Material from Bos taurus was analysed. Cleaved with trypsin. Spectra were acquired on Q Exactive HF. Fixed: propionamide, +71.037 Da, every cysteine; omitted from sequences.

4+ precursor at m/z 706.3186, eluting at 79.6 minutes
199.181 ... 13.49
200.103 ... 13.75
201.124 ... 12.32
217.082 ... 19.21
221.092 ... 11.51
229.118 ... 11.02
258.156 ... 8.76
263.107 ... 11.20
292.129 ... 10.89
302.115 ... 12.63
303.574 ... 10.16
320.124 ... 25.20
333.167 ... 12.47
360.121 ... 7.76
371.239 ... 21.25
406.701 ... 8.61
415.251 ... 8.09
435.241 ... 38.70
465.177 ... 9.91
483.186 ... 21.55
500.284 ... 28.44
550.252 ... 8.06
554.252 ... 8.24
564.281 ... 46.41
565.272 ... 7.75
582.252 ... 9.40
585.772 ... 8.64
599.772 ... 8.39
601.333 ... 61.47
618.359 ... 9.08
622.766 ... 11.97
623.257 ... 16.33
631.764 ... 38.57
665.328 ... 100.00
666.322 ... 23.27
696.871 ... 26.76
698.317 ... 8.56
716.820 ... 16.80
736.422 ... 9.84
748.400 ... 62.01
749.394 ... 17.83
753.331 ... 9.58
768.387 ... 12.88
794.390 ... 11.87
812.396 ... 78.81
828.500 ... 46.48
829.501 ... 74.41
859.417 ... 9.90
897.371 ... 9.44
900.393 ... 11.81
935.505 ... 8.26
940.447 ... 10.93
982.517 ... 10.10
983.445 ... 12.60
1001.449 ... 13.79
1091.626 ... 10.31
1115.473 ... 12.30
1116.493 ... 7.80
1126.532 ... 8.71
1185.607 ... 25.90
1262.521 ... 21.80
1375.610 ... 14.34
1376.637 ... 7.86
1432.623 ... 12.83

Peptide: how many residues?
Residues: 23.

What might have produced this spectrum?
LDWSHNFTNM[+15.9949]LGYTDAQFTELM[+15.9949]R
Match confidence: very high, 99%

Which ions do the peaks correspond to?
435.24 y3
564.28 y4
665.33 y5
333.17 y5++
812.40 y6
406.70 y6++
940.45 y7
1126.53 y9
229.12 b2
753.33 b6
900.39 b7
1001.45 b8
1115.47 b9
1262.52 b10
631.76 b10++
1375.61 b11
1432.62 b12
716.82 b12++
258.16 y2-CH4SO
371.24 y3-CH4SO
500.28 y4-CH4SO
601.33 y5-CH4SO
748.40 y6-CH4SO
794.39 y6-H2O
983.45 b8-H2O
622.77 b10-H2O++
623.26 b10-NH3++
897.37 b15-H2O++
201.12 a2
200.10 internal AQ
217.08 internal TD
221.09 internal GY
302.12 internal DW

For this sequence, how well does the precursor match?
Theory gives m/z 706.3192; the error is then -0.8 ppm.

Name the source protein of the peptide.
Citrate synthase, mitochondrial (CS, Q29RK1), residues 234 to 256.